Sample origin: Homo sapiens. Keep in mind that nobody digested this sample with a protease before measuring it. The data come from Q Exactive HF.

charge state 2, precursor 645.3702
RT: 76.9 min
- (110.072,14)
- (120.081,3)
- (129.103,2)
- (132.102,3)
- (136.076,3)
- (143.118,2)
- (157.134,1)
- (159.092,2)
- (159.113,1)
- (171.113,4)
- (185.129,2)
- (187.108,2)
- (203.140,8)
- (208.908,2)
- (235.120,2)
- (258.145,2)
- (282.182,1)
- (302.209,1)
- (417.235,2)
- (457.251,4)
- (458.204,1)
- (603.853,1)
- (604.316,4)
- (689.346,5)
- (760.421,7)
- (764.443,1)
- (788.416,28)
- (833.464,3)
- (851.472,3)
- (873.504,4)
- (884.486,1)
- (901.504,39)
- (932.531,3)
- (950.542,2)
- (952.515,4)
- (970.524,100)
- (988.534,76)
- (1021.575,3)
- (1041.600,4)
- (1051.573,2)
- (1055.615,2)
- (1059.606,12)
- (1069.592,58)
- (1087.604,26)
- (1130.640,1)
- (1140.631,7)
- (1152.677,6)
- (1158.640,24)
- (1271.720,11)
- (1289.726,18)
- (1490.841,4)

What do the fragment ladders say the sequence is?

With a charge of 2+, the precursor at m/z 645.3702 amounts to 1288.726 Da as a neutral molecule.

From the C-terminus, the y series, with water plus one proton (19.018) as its origin:
y1 132.102: +113.084 = L/I
y2 203.140: +71.038 = A
y3 302.209: +99.069 = V
y? 1055.615: +753.406 = an unresolved gap
y? 1152.677: +97.062 = P
From the final y ion to the full peptide (MH+): 137.06 = H

b series | from N-terminus | start H+ (1.007):
b2 235.120: +234.113 = tentatively A + Y, or F + S, or H + P, order unknown
b? 689.346: +454.226 = an unresolved gap
b? 788.416: +99.070 = V
b? 901.504: +113.088 = L/I
b? 988.534: +87.030 = S
b? 1087.604: +99.070 = V
b? 1158.640: +71.036 = A
Gap between the last b ion and the whole peptide (MH+, less water): 113.08 = L/I

From these steps alone: HP(454.226 Da)VLSVAL. I and L are not distinguished.

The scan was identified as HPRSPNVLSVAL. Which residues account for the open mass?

Gap 454.226 -> RSPN (454.229)
Whole peptide: calculated 1288.725 Da, measured 1288.726.

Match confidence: 0.99
Matched peaks:
110.072  H immonium
132.102  y1
143.118  internal VA-28
159.113  internal SV-28
171.113  internal VA
185.129  y2-18
187.108  internal SV
203.140  y2
235.120  b2
258.145  internal SVA
302.209  y3
689.346  b6
760.421  a7
788.416  b7
873.504  a8
901.504  b8
970.524  b9-18
988.534  b9
1055.615  y10
1059.606  a10
1069.592  b10-18
1087.604  b10
1130.640  a11
1140.631  b11-18
1152.677  y11
1158.640  b11